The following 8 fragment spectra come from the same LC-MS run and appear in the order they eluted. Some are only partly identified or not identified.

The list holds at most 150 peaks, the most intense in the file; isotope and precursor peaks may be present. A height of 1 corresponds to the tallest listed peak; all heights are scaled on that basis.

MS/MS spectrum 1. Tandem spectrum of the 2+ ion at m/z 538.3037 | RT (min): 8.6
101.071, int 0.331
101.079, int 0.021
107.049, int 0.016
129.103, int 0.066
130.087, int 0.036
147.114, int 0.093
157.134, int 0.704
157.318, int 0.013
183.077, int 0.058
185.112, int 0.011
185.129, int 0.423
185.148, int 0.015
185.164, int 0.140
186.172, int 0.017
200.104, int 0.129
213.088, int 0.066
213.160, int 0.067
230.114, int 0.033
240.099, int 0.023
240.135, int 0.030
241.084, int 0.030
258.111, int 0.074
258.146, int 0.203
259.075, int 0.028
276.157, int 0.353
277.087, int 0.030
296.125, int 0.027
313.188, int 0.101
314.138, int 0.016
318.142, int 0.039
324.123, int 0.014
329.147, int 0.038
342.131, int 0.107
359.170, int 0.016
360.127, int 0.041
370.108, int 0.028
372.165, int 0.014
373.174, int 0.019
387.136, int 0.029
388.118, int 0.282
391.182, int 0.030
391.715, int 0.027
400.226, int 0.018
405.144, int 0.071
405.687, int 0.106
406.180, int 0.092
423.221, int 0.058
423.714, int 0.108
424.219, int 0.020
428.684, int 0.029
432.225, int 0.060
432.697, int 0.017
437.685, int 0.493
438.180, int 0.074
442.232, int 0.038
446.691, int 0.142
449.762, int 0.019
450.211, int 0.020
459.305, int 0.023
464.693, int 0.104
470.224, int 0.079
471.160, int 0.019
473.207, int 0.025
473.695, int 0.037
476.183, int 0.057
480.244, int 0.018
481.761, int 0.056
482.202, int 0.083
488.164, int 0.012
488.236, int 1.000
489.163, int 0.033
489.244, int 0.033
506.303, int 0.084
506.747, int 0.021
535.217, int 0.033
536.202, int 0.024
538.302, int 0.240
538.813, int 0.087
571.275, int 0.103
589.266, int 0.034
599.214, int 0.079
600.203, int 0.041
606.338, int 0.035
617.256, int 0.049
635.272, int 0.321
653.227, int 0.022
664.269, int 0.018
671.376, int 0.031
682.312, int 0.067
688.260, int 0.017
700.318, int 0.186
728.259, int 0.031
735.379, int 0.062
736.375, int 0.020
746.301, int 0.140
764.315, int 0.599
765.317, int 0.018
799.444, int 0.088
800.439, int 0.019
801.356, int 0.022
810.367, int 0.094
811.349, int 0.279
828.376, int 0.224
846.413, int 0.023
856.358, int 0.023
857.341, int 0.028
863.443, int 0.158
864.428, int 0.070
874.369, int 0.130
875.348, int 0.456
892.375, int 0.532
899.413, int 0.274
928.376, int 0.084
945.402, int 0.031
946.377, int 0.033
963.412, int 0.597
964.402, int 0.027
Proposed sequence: LVQEM[Oxidation]GVRK, good
Elemental formula: C45H82N14O14S
Intensity explained: 14%
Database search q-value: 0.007
From protein: L-lactate dehydrogenase complex protein LldG (SAMN02745219_00335, A0A1M6B7G7)
What each peak is: 101.071 -> imm(Q); 129.103 -> y1-H2O; 130.087 -> y1-NH3; 147.114 -> y1; 185.164 -> a2; 213.160 -> b2; 400.226 -> y7-CH4SO(2+); 423.221 -> y7-H2O(2+); 423.714 -> y7-NH3(2+); 424.219 -> y7-NH3(2+)+i; 432.225 -> y7(2+); 449.762 -> y8-CH4SO(2+); 459.305 -> y4; 481.761 -> y8(2+); 506.303 -> precursor-CH4SO(2+); 538.302 -> precursor(2+); 606.338 -> y5; 735.379 -> y6; 799.444 -> y7-CH4SO; 846.413 -> y7-NH3; 863.443 -> y7

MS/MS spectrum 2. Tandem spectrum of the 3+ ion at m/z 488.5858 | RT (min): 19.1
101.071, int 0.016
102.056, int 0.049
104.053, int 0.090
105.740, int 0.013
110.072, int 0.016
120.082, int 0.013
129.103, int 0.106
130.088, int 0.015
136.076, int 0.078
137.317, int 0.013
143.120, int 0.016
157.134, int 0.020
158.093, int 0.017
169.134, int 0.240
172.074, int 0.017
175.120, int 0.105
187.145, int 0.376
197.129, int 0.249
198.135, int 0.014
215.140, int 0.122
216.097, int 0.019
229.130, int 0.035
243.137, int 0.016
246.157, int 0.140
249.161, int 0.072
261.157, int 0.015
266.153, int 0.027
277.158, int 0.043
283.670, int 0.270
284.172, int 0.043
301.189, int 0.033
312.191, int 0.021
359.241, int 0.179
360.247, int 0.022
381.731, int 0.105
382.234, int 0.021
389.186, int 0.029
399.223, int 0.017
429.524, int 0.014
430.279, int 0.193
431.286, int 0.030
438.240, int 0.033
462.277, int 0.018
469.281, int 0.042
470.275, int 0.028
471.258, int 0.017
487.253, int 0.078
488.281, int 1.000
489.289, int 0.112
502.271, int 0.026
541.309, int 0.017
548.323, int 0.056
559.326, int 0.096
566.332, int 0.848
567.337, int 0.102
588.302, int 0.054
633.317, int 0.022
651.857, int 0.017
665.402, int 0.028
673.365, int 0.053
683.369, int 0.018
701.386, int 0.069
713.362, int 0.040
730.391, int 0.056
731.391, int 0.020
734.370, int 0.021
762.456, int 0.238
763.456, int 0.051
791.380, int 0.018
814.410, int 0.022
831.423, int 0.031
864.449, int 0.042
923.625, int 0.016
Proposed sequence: MKELMTGNEAIAR, firm
Elemental formula: C60H106N18O20S2
Intensity explained: 21%
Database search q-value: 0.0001
What each peak is: 102.056 -> imm(E); 104.053 -> imm(M); 158.093 -> y1-NH3; 175.120 -> y1; 229.130 -> y2-NH3; 246.157 -> y2; 359.241 -> y3; 360.247 -> y3+i; 389.186 -> b3; 430.279 -> y4; 431.286 -> y4+i; 502.271 -> b4; 541.309 -> y5-H2O; 559.326 -> y5; 633.317 -> b5; 673.365 -> y6; 713.362 -> y7-NH3; 730.391 -> y7; 731.391 -> y7+i; 734.370 -> b6; 791.380 -> b7; 814.410 -> y8-NH3; 831.423 -> y8
Probable second peptide in the scan: LYLTPENK [z=2] - 261.157 -> y2; 277.158 -> b2; 487.253 -> y4; 588.302 -> y5; 701.386 -> y6; 864.449 -> y7

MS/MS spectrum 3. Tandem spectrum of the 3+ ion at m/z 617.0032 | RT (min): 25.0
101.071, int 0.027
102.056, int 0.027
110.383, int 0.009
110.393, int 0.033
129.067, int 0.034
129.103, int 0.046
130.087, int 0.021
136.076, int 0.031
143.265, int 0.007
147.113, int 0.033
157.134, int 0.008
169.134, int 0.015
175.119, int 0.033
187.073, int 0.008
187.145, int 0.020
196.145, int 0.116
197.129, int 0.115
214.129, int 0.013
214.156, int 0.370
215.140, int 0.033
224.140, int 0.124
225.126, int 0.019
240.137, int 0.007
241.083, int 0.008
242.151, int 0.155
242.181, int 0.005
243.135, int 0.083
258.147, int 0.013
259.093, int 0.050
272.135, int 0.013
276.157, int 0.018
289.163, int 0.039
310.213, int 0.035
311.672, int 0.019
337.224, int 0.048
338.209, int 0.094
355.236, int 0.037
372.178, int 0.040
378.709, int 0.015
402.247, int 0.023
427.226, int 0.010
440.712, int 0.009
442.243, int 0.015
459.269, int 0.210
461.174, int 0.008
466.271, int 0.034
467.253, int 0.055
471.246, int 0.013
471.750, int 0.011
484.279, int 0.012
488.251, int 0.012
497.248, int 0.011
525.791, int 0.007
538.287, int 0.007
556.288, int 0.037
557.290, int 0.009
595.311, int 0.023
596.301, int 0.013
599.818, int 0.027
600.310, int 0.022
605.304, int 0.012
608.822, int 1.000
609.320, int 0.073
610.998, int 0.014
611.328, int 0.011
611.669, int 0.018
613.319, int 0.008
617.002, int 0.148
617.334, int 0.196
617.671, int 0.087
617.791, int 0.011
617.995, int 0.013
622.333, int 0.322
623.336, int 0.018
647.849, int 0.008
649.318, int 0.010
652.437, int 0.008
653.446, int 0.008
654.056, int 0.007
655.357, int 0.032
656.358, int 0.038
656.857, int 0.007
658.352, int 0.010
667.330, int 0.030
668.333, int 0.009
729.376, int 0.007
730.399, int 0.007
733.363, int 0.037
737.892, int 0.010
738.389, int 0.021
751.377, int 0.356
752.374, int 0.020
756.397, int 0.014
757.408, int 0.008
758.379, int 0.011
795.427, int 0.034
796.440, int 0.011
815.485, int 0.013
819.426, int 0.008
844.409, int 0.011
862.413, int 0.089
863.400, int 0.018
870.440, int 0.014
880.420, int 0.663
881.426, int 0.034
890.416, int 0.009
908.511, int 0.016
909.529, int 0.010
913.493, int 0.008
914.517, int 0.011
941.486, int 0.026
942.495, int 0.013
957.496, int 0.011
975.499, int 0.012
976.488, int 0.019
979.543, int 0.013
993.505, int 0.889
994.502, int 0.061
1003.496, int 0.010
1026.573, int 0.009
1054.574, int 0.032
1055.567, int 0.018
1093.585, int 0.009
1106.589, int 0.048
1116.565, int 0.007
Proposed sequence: GRNVEVTNALKEYVEK, good
Elemental formula: C80H133N23O27
Intensity explained: 16%
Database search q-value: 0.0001
What each peak is: 102.056 -> imm(E); 129.103 -> y1-H2O; 130.087 -> y1-NH3; 136.076 -> imm(Y); 147.113 -> y1; 214.129 -> b2; 258.147 -> y2-H2O; 276.157 -> y2; 378.709 -> b7(2+); 471.246 -> b9(2+); 471.750 -> b9(2+)+i; 538.287 -> y4; 556.288 -> b5; 557.290 -> b5+i; 610.998 -> precursor-H2O(3+); 611.328 -> precursor-H2O(3+)+i; 617.002 -> precursor(3+); 617.334 -> precursor(3+)+i; 617.671 -> precursor(3+)+2i; 647.849 -> b12-NH3(2+); 649.318 -> y5-H2O; 655.357 -> b6; 656.358 -> b12(2+); 656.857 -> b12(2+)+i; 667.330 -> y5; 668.333 -> y5+i; 729.376 -> b13-NH3(2+); 737.892 -> b13(2+); 738.389 -> b7-H2O; 756.397 -> b7; 795.427 -> y6; 870.440 -> b8; 908.511 -> y7; 913.493 -> a9; 941.486 -> b9; 942.495 -> b9+i; 979.543 -> y8; 1026.573 -> a10; 1054.574 -> b10; 1093.585 -> y9

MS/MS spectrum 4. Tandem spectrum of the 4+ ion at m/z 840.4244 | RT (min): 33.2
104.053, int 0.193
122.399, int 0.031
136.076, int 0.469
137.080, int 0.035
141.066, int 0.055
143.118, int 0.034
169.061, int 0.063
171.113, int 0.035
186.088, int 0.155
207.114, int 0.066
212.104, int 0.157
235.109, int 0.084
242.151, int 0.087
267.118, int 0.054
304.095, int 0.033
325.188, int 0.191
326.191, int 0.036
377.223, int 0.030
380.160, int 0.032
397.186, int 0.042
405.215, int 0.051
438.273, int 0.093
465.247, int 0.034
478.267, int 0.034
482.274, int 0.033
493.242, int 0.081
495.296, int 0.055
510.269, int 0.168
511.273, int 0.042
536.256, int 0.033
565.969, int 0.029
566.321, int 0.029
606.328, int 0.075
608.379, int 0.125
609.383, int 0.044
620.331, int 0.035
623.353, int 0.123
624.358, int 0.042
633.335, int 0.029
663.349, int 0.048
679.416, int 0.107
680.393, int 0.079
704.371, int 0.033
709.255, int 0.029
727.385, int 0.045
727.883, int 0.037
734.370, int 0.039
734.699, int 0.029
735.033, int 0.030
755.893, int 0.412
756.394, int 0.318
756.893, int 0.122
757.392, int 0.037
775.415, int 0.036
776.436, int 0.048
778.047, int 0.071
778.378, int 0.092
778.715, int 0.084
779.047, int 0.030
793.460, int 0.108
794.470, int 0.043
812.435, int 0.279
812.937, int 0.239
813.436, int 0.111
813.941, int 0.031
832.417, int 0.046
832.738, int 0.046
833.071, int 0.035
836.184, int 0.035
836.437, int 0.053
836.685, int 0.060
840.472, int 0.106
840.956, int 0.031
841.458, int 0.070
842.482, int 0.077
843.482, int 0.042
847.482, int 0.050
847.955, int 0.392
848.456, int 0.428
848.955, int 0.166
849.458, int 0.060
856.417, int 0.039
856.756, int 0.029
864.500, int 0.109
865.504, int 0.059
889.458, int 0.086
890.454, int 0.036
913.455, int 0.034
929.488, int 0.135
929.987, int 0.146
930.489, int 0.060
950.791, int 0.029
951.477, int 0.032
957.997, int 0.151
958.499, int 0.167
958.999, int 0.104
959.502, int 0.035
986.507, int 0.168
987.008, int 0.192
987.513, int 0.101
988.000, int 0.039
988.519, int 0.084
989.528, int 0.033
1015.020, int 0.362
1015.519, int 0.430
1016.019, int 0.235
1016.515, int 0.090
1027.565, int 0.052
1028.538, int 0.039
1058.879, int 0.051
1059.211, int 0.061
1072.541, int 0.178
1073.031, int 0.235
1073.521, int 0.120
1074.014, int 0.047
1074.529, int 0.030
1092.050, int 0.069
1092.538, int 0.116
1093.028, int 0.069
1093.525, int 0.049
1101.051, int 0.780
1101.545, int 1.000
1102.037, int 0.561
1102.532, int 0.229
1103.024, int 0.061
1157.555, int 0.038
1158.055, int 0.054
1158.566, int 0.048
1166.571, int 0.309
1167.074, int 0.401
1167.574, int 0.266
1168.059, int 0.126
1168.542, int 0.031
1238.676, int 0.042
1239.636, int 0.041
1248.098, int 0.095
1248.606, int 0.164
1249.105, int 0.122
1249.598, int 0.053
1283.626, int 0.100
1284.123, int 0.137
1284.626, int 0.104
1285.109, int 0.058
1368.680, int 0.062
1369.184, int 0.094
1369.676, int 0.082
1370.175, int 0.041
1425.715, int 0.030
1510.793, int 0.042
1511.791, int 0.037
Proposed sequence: ANPNLIGIAYMGDGGGYAIGSQH[Oxidation]LVNAAARNEK, firm
Elemental formula: C144H228N44O47S
Intensity explained: 83%
What each peak is: 104.053 -> imm(M); 136.076 -> imm(Y); 137.080 -> imm(Y)+i; 143.118 -> internal IG-CO; 169.061 -> b2-NH3; 171.113 -> internal IG; 186.088 -> b2; 207.114 -> internal AY-CO; 212.104 -> internal NP; 235.109 -> internal AY; 242.151 -> internal GIA; 325.188 -> internal PNL; 326.191 -> internal PNL+i; 380.160 -> b4-NH3; 397.186 -> b4; 405.215 -> internal GIAY; 438.273 -> internal PNLI; 482.274 -> a5; 493.242 -> b5-NH3; 495.296 -> internal PNLIG; 510.269 -> b5; 511.273 -> b5+i; 606.328 -> b6-NH3; 608.379 -> internal PNLIGI; 609.383 -> internal PNLIGI+i; 623.353 -> b6; 624.358 -> b6+i; 663.349 -> b7-NH3; 727.385 -> y13(2+); 727.883 -> y13(2+)+i; 734.370 -> y22(3+); 734.699 -> y22(3+)+i; 735.033 -> y22(3+)+2i; 755.893 -> y14(2+); 756.394 -> y14(2+)+i; 756.893 -> y14(2+)+2i; 757.392 -> y14(2+)+3i; 776.436 -> b8-NH3; 778.047 -> y23(3+); 778.378 -> y23(3+)+i; 778.715 -> y23(3+)+2i; 779.047 -> y23(3+)+3i; 793.460 -> b8; 794.470 -> b8+i; 812.435 -> y15(2+); 812.937 -> y15(2+)+i; 813.436 -> y15(2+)+2i; 813.941 -> y15(2+)+3i; 847.482 -> b9-NH3; 847.955 -> y16(2+); 848.456 -> y16(2+)+i; 848.955 -> y16(2+)+2i; 849.458 -> y16(2+)+3i; 864.500 -> b9; 865.504 -> b9+i; 929.488 -> y17(2+); 929.987 -> y17(2+)+i; 930.489 -> y17(2+)+2i; 957.997 -> y18(2+); 958.499 -> y18(2+)+i; 958.999 -> y18(2+)+2i; 959.502 -> y18(2+)+3i; 986.507 -> y19(2+); 987.008 -> y19(2+)+i; 987.513 -> y19(2+)+2i; 1015.020 -> y20(2+); 1015.519 -> y20(2+)+i; 1016.019 -> y20(2+)+2i; 1016.515 -> y20(2+)+3i; 1027.565 -> b10; 1072.541 -> y21(2+); 1092.050 -> y22-H2O(2+); 1092.538 -> y22-NH3(2+); 1101.051 -> y22(2+); 1101.545 -> y22(2+)+i; 1102.037 -> y22(2+)+2i; 1102.532 -> y22(2+)+3i; 1157.555 -> y23-H2O(2+); 1158.055 -> y23-H2O(2+)+i; 1158.566 -> y23-H2O(2+)+2i; 1166.571 -> y23(2+); 1167.074 -> y23(2+)+i; 1167.574 -> y23(2+)+2i; 1238.676 -> y11; 1248.098 -> y24(2+); 1248.606 -> y24(2+)+i; 1249.105 -> y24(2+)+2i; 1249.598 -> y24(2+)+3i; 1283.626 -> y25(2+); 1284.123 -> y25(2+)+i; 1284.626 -> y25(2+)+2i; 1368.680 -> y27(2+); 1369.184 -> y27(2+)+i; 1369.676 -> y27(2+)+2i; 1370.175 -> y27(2+)+3i; 1510.793 -> y14; 1511.791 -> y14+i

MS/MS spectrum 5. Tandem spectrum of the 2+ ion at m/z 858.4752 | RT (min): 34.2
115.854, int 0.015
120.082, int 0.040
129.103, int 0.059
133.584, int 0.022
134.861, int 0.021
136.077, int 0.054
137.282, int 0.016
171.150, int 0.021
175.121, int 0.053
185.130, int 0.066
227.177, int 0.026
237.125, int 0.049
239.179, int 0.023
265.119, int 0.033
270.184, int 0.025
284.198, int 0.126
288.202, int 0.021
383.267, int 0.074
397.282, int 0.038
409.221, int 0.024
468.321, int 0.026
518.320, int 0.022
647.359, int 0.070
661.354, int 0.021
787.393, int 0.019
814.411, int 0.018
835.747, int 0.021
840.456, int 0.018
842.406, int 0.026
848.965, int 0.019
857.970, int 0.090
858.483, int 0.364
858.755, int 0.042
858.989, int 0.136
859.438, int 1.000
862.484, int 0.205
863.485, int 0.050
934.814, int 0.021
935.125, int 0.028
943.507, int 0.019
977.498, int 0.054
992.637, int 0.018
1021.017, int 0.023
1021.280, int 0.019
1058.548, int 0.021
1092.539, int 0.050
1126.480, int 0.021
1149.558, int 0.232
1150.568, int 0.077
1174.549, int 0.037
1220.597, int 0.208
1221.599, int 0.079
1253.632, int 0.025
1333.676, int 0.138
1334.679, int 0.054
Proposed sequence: LAVVLAGDDPASVVYAR, firm
Elemental formula: C77H126N20O24
Intensity explained: 37%
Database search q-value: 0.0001
From protein: Bifunctional protein FolD (folD, A0A1M6I5N1)
What each peak is: 136.077 -> imm(Y); 175.121 -> y1; 185.130 -> b2; 270.184 -> internal AVV; 284.198 -> b3; 383.267 -> b4; 409.221 -> y3; 862.484 -> y8; 863.485 -> y8+i; 1092.539 -> y10; 1149.558 -> y11; 1150.568 -> y11+i; 1220.597 -> y12; 1221.599 -> y12+i; 1333.676 -> y13; 1334.679 -> y13+i

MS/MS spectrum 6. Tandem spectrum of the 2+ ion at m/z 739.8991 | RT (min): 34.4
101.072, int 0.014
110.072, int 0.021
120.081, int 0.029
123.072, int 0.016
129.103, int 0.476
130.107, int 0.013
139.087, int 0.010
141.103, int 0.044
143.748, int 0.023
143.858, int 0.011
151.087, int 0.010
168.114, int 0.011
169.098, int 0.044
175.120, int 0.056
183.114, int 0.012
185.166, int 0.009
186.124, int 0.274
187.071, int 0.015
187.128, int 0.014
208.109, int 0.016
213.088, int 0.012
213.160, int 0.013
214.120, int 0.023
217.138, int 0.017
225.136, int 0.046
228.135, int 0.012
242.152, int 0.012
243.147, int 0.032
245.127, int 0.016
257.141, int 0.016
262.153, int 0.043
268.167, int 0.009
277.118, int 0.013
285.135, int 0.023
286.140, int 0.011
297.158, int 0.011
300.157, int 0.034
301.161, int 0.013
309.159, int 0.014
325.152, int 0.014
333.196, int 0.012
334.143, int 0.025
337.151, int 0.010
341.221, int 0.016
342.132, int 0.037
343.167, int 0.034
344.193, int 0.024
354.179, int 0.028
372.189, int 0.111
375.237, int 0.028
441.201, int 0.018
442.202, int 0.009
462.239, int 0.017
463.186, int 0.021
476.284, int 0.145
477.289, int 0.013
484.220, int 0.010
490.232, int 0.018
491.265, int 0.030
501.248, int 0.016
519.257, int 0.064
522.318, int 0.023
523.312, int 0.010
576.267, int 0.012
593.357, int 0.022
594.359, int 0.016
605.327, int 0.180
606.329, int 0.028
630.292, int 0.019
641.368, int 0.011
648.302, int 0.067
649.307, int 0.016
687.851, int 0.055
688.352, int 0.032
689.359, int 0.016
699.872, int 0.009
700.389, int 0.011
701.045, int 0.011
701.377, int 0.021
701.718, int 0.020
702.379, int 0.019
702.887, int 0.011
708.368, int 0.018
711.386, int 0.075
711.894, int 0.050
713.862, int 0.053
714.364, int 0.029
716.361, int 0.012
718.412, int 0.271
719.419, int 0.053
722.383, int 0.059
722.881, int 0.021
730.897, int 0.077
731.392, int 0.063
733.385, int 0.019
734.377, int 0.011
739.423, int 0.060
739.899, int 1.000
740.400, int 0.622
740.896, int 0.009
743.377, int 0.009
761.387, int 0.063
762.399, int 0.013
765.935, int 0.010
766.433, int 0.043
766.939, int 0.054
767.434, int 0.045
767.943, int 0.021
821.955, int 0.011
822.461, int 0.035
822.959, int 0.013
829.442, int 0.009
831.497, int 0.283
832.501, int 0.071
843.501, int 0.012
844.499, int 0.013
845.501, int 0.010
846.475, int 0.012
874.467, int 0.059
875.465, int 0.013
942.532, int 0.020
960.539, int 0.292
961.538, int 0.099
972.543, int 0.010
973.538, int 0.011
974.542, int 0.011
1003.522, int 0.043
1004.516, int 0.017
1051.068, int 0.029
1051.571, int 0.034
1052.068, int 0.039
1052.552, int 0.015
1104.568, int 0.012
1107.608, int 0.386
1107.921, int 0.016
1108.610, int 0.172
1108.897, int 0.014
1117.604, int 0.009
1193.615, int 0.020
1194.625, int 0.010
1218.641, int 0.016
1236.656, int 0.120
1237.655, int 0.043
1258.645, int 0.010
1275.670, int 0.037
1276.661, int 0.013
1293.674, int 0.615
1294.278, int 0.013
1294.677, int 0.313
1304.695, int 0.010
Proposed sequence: GKGEFELLETLSR, firm
Elemental formula: C65H107N17O22
Intensity explained: 73%
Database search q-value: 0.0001
From protein: Threonine synthase (SAMN02745219_00187, A0A1M6ALV0)
What each peak is: 120.081 -> imm(F); 168.114 -> b2-H2O; 169.098 -> b2-NH3; 175.120 -> y1; 186.124 -> b2; 187.071 -> internal GE; 187.128 -> b2+i; 225.136 -> b3-H2O; 243.147 -> b3; 245.127 -> y2-NH3; 262.153 -> y2; 277.118 -> internal EF; 334.143 -> internal GEF; 344.193 -> a4; 354.179 -> b4-H2O; 372.189 -> b4; 375.237 -> y3; 462.239 -> internal KGEF; 463.186 -> internal GEFE; 476.284 -> y4; 477.289 -> y4+i; 491.265 -> a5; 501.248 -> b5-H2O; 519.257 -> b5; 605.327 -> y5; 606.329 -> y5+i; 630.292 -> b6-H2O; 648.302 -> b6; 649.307 -> b6+i; 711.386 -> y12(2+); 711.894 -> y12(2+)+i; 718.412 -> y6; 719.419 -> y6+i; 730.897 -> precursor-H2O(2+); 739.899 -> precursor(2+); 740.400 -> precursor(2+)+i; 740.896 -> precursor(2+)+2i; 743.377 -> b7-H2O; 761.387 -> b7; 831.497 -> y7; 832.501 -> y7+i; 846.475 -> a8; 874.467 -> b8; 875.465 -> b8+i; 942.532 -> y8-H2O; 960.539 -> y8; 961.538 -> y8+i; 1003.522 -> b9; 1104.568 -> b10; 1107.608 -> y9; 1108.610 -> y9+i; 1218.641 -> y10-H2O; 1236.656 -> y10; 1237.655 -> y10+i; 1275.670 -> y11-H2O; 1293.674 -> y11; 1294.677 -> y11+i

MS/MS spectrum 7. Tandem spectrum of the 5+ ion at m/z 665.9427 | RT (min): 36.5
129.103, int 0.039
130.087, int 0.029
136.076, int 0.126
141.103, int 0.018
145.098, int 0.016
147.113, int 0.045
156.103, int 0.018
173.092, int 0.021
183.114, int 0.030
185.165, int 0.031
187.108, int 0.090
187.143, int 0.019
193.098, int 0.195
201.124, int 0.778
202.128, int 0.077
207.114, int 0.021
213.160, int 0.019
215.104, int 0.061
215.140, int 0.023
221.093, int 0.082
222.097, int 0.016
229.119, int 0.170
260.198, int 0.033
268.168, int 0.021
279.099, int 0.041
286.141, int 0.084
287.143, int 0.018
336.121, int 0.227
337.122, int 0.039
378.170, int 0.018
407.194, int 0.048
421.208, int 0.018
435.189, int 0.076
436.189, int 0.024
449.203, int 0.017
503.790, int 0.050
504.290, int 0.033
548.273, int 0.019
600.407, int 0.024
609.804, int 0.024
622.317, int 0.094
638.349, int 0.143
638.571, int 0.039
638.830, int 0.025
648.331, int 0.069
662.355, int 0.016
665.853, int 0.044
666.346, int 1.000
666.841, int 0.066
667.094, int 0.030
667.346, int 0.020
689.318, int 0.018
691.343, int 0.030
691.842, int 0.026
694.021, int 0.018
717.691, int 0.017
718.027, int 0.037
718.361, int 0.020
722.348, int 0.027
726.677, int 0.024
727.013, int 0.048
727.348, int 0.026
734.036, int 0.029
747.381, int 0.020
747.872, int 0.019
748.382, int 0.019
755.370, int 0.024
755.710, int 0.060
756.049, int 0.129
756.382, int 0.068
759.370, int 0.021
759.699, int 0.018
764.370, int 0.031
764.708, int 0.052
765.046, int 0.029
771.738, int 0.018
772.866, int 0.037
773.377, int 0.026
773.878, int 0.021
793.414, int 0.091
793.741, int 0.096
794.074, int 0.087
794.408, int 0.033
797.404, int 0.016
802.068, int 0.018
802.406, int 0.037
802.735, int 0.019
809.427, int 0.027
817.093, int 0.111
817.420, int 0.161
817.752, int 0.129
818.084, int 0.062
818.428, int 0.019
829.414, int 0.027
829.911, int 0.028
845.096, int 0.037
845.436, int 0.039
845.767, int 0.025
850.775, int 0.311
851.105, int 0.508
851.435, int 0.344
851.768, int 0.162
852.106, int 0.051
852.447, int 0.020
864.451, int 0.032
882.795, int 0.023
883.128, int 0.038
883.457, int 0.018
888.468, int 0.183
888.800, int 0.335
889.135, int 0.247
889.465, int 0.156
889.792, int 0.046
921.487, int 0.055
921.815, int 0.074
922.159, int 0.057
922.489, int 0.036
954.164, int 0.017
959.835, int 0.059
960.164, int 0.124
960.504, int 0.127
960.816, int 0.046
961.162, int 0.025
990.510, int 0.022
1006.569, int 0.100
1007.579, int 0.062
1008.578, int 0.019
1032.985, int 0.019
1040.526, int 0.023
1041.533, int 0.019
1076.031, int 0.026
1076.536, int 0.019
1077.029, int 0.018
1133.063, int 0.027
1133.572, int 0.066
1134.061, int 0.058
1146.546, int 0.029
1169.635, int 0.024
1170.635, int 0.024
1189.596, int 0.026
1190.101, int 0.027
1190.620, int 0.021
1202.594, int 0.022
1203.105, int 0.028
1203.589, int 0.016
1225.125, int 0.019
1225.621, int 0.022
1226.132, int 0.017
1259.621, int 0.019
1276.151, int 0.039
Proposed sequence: DLGYDVITAINATHDRTHYYPGHDNLLIK, firm
Elemental formula: C149H225N41O46
Intensity explained: 64%
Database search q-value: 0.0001
From protein: NADPH-dependent 2,4-dienoyl-CoA reductase, sulfur reductase (SAMN02745219_01747, A0A1M6GIJ0)
What each peak is: 129.103 -> y1-H2O; 130.087 -> y1-NH3; 136.076 -> imm(Y); 145.098 -> internal TA-CO; 147.113 -> y1; 173.092 -> internal TA; 185.165 -> internal VI-CO; 187.108 -> internal DV-CO; 187.143 -> y3(2+); 193.098 -> internal GY-CO; 201.124 -> a2; 202.128 -> a2+i; 213.160 -> internal VI; 215.104 -> internal DV; 215.140 -> internal IT; 221.093 -> internal GY; 222.097 -> internal GY+i; 229.119 -> b2; 260.198 -> y2; 279.099 -> internal YD; 286.141 -> b3; 287.143 -> b3+i; 336.121 -> internal GYD; 337.122 -> internal GYD+i; 378.170 -> internal YDV; 421.208 -> a4; 435.189 -> internal GYDV; 436.189 -> internal GYDV+i; 449.203 -> b4; 503.790 -> y9(2+); 504.290 -> y9(2+)+i; 600.407 -> y5; 694.021 -> y17(3+); 717.691 -> y18(3+); 718.027 -> y18(3+)+i; 718.361 -> y18(3+)+2i; 755.710 -> y19(3+); 756.049 -> y19(3+)+i; 756.382 -> y19(3+)+2i; 793.414 -> y20(3+); 793.741 -> y20(3+)+i; 794.074 -> y20(3+)+2i; 794.408 -> y20(3+)+3i; 817.093 -> y21(3+); 850.775 -> y22(3+); 851.105 -> y22(3+)+i; 851.435 -> y22(3+)+2i; 851.768 -> y22(3+)+3i; 888.468 -> y23(3+); 888.800 -> y23(3+)+i; 889.135 -> y23(3+)+2i; 889.465 -> y23(3+)+3i; 921.487 -> y24(3+); 921.815 -> y24(3+)+i; 959.835 -> y25(3+); 960.164 -> y25(3+)+i; 960.504 -> y25(3+)+2i; 1006.569 -> y9; 1007.579 -> y9+i; 1008.578 -> y9+2i; 1040.526 -> y17(2+); 1076.031 -> y18(2+); 1076.536 -> y18(2+)+i; 1077.029 -> y18(2+)+2i; 1133.063 -> y19(2+); 1133.572 -> y19(2+)+i; 1169.635 -> y10; 1170.635 -> y10+i; 1189.596 -> y20(2+); 1190.101 -> y20(2+)+i; 1225.125 -> y21(2+); 1225.621 -> y21(2+)+i; 1226.132 -> y21(2+)+2i

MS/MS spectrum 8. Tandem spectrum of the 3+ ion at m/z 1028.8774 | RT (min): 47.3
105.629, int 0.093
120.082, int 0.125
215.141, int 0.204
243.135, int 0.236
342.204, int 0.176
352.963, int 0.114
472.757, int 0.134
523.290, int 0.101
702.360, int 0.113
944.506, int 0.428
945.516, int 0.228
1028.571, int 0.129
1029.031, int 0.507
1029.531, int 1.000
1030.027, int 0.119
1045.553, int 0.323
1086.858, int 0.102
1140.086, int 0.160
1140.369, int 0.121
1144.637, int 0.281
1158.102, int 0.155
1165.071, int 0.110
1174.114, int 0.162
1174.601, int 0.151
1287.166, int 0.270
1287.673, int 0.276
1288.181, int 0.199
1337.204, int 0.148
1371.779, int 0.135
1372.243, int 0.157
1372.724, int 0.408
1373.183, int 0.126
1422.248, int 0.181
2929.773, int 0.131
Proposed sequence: EIVAVNIEALNRFEDGAVVTPETLLSER, tentative
What each peak is: 120.082 -> imm(F); 215.141 -> a2; 243.135 -> b2; 342.204 -> b3; 472.757 -> y8(2+); 523.290 -> y9(2+); 944.506 -> y8; 945.516 -> y8+i; 1045.553 -> y9; 1144.637 -> y10; 1165.071 -> y21-NH3(2+); 1287.166 -> y23(2+); 1287.673 -> y23(2+)+i; 1288.181 -> y23(2+)+2i; 1371.779 -> y13; 1372.243 -> y25(2+)

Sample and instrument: Species: Desulfofundulus sp. TPOSR. Sample details: strain: TPOSR (DSM 110707); genome: GCF_011393055.1; material: cells; treatment: lactate (20 mM) as electron donor; time: mid-exponential phase. Peptides were generated by digestion with trypsin. Acquired on Orbitrap Exploris 480 with HCD.